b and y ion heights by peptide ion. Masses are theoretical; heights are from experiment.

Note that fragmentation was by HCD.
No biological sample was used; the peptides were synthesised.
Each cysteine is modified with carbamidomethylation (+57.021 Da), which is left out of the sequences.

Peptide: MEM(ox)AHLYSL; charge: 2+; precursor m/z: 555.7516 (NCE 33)
110.071 0.16 immonium H
132.102 0.78 y1
219.134 1.00 y2
261.090 0.42 b2
308.615 0.18 b5++
365.157 0.18 b6++
382.197 0.05 y3
408.126 0.12 b3
479.163 0.07 b4
490.231 0.09 y8++
616.222 0.80 b5
632.340 0.10 y5
703.377 0.10 y6
729.306 0.60 b6
850.413 0.21 y7
892.369 0.21 b7
979.455 0.28 y8

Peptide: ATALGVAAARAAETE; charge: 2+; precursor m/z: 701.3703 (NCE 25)
148.060 0.16 y1
173.092 0.09 b2
244.129 0.25 b3
249.108 0.64 y2
357.213 0.28 b4
378.151 0.12 y3
414.235 0.24 b5
441.761 0.02 b10++
445.222 0.01 y9++
449.188 0.03 y4
477.280 0.04 b11++
494.757 0.01 y10++
512.799 0.03 b12++
513.303 0.33 b6
520.225 0.05 y5
523.267 0.01 y11++
577.320 0.09 b13++
579.809 0.05 y12++
584.340 0.14 b7
615.328 0.03 y13++
627.844 0.06 b14++
655.377 0.08 b8
676.326 0.17 y6
726.414 0.03 b9
747.363 0.30 y7
818.400 0.49 y8
882.516 0.10 b10
889.437 1.00 y9
953.553 0.07 b11
988.506 0.24 y10
1024.590 0.19 b12
1045.527 0.78 y11
1153.632 0.26 b13
1158.611 0.11 y12
1229.648 0.05 y13
1254.680 0.02 b14

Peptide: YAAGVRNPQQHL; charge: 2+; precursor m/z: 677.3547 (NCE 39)
132.102 0.02 y1
235.108 0.74 b2
269.161 1.00 y2
306.145 0.09 b3
363.166 0.12 b4
397.219 0.04 y3
415.219 0.04 b8++
462.235 0.06 b5
479.249 0.05 b9++
543.278 0.05 b10++
560.305 0.06 y10++
611.807 0.04 b11++
618.336 0.23 b6
622.331 0.12 y5
732.379 0.35 b7
736.374 0.05 y6
829.432 0.07 b8
892.475 0.08 y7
957.490 0.53 b9
1048.565 0.11 y9
1085.549 0.70 b10
1119.602 0.22 y10
1190.639 0.10 y11

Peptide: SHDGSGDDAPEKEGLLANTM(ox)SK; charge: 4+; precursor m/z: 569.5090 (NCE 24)
147.113 0.03 y1
225.098 0.04 b2
234.145 0.02 y2
328.617 0.02 b7++
334.158 0.07 y6++
381.180 0.04 y3
386.131 0.19 b8++
390.700 0.13 y7++
421.649 0.14 b9++
478.582 0.37 y13+++
482.228 0.10 y4
484.179 0.04 b5
536.909 0.02 b16+++
541.200 0.03 b6
596.271 0.47 y5
604.321 0.05 y11++
632.285 0.03 b19+++
656.227 0.09 b7
667.308 0.47 y6
668.842 0.05 y12++
691.776 0.28 b14++
717.369 1.00 y13++
748.318 0.68 b15++
752.887 0.06 y14++
771.254 0.42 b8
780.392 0.12 y7
804.860 0.25 b16++
810.401 0.04 y15++
840.379 0.04 b17++
842.291 0.35 b9
1068.386 0.05 b11

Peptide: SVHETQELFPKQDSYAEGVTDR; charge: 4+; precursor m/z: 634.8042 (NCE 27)
175.119 0.10 y1
196.100 0.01 y3++
245.635 0.04 y4++
274.145 0.01 y5++
290.146 0.10 y2
324.167 0.03 b3
338.667 0.04 y6++
341.661 0.01 b6++
374.185 0.07 y7++
391.194 0.48 y3
406.183 0.05 b7++
453.209 0.04 b4
455.717 0.02 y8++
462.725 0.10 b8++
489.235 0.01 y13+++
490.262 0.19 y4
513.919 0.01 b13+++
536.259 0.06 b9++
538.258 0.06 y14+++
542.930 0.03 b14+++
547.283 1.00 y5
554.257 0.03 b5
597.285 0.01 b15+++
620.964 0.01 b16+++
676.326 0.53 y6
682.315 0.05 b6
712.862 0.02 b12++
733.350 0.12 y13++
738.350 0.02 y19+++
747.363 0.28 y7
749.690 0.01 b20+++
770.376 0.10 b13++
806.884 0.06 y14++
811.358 0.17 b7
813.892 0.35 b14++
863.426 0.02 y15++
895.423 0.17 b15++
910.427 0.03 y8
924.442 0.26 b8
930.942 0.11 b16++
995.463 0.02 b17++
1023.974 0.05 b18++
1071.510 0.35 b9
1073.508 0.06 b19++
1168.563 0.01 b10

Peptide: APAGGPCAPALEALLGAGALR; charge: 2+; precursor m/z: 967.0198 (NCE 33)
169.097 0.10 b2
175.119 0.08 y1
240.134 0.04 b3
297.156 0.05 b4
354.177 0.10 b5
416.262 0.05 y4
487.299 0.02 y5
544.320 0.15 y6
611.261 0.15 b7
626.375 0.02 y13++
657.404 0.09 y7
682.298 0.21 b8
770.488 0.06 y8
779.350 0.02 b9
790.435 0.09 y16++
841.525 0.14 y9
850.388 0.02 b10
931.501 0.11 y20++
963.472 0.02 b11
970.568 0.13 y10
1083.652 0.09 y11
1092.514 0.02 b12
1154.689 0.05 y12
1251.742 1.00 y13
1322.779 0.14 y14
1482.810 0.05 y15
1579.862 0.10 y16
1636.884 0.04 y17
1693.905 0.04 y18
1764.943 0.05 y19

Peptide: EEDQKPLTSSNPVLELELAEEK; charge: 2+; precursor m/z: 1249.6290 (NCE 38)
147.113 0.38 y1
259.092 0.66 b2
276.155 0.69 y2
374.119 0.31 b3
405.198 0.35 y3
476.235 1.00 y4
502.178 0.28 b4
589.319 0.72 y5
615.286 0.10 b11++
713.346 0.09 b13++
718.362 0.56 y6
727.326 0.22 b6
779.404 0.26 y14++
831.446 0.51 y7
840.410 0.15 b7
960.488 0.36 y8
1073.573 0.27 y9
1172.641 0.11 y10
1229.564 0.26 b11
1269.694 0.45 y11
1383.737 0.10 y12
1557.801 0.11 y14
1868.985 0.11 y17

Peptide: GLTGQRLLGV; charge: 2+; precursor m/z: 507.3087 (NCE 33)
118.086 0.12 y1
171.113 0.29 b2
175.108 0.39 y2
272.160 0.08 b3
288.192 0.05 y3
307.174 0.01 b6++
329.182 0.01 b4
363.716 0.02 b7++
420.259 0.01 b8++
422.256 0.03 y8++
448.769 0.01 b9++
557.377 0.11 y5
613.342 0.12 b6
685.436 0.16 y6
726.426 0.26 b7
742.457 0.71 y7
839.510 0.23 b8
843.505 1.00 y8
896.531 0.10 b9